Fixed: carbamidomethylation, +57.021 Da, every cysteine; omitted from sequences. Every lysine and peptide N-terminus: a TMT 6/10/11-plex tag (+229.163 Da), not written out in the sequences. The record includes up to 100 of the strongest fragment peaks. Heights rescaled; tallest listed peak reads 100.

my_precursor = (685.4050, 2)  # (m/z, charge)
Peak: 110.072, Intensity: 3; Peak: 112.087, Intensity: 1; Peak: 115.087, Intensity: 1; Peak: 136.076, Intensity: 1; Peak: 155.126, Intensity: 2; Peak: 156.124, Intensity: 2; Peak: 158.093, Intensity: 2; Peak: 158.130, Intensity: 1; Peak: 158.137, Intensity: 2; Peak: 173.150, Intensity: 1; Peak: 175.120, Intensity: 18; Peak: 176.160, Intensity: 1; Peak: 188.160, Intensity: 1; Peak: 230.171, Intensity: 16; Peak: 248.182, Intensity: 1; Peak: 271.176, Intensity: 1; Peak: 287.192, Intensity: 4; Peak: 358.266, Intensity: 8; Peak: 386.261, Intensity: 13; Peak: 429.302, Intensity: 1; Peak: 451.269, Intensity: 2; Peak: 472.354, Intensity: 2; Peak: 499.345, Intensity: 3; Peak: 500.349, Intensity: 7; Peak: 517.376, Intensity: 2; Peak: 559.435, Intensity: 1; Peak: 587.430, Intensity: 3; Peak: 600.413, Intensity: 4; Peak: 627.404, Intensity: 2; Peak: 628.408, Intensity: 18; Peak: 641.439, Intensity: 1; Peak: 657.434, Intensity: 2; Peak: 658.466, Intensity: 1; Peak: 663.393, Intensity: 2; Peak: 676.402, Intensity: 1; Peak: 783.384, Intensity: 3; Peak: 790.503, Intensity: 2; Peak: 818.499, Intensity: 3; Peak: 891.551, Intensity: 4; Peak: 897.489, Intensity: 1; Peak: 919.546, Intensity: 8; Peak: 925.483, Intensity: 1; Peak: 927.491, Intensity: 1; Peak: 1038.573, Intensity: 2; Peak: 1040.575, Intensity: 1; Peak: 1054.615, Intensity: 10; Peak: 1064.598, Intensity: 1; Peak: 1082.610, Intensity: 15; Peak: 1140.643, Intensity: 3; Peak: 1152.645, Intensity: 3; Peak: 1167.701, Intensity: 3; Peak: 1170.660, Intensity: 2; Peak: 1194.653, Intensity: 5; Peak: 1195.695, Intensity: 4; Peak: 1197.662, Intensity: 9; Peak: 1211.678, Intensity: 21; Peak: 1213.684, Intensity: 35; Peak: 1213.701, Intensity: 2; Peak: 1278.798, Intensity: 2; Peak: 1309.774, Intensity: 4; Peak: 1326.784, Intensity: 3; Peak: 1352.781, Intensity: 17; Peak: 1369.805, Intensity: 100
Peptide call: KACTYIR
Certainty: 99%
Elemental formula: C55[13C]8H106N14[15N]2O15S
Mass error: +0.1 ppm
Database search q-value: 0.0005
Taxon: Homo sapiens
Measured neutral mass: 1368.795 Da
Residues the ladder does not order: none
Identified fragments: 112.087 immonium R-NH3; 136.076 immonium Y; 158.093 y1-NH3+; 175.120 y1+; 230.171 whole tag; 271.176 y2-NH3+; 451.269 y3+; 559.435 a1+; 587.430 b1+; 641.439 b2-NH3+; 658.466 b2+; 676.402 parent-H2O++; 783.384 y6+; 790.503 a3+; 818.499 b3+; 891.551 a4+; 919.546 b4+; 1054.615 a5+; 1064.598 b5-H2O+; 1082.610 b5+; 1167.701 a6+; 1195.695 b6+; 1369.805 parent+

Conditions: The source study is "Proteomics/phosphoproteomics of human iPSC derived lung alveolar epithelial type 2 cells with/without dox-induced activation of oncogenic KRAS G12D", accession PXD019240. The origin of the sample is Homo sapiens. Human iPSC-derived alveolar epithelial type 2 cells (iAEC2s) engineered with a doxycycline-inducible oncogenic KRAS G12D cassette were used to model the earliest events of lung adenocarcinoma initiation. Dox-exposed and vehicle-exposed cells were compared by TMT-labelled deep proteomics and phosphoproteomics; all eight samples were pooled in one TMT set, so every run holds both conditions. The sample: strain: iPSC line with NKX2-1 GFP and SFTPC tdTomato reporters; material: iPSC-derived alveolar epithelial type 2 cells; genotype: doxycycline-inducible KRAS G12D in AAVS1; extract: whole proteome; tmt mix: doxycycline vs vehicle. Peptides were produced with trypsin as the protease. Instrument = Q Exactive HF-X. Multiply charged fragments may be listed at their singly charged m/z, since the data were charge-deconvoluted.